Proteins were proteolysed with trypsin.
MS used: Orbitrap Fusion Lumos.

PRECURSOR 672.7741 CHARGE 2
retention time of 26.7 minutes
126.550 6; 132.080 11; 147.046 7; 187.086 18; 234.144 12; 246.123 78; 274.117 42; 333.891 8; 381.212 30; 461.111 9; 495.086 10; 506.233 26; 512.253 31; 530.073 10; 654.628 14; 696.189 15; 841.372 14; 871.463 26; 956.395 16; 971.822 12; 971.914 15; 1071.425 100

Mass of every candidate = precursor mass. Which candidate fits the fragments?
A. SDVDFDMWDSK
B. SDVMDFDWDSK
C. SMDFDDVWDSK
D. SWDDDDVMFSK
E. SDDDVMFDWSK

Answer D: SWDDDDVMFSK.

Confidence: 99%
Fragment assignments: 234.144 y2, 246.123 a2, 274.117 b2, 381.212 y3, 461.111 int(DDDD), 512.253 y4, 841.372 y7, 956.395 y8, 1071.425 y9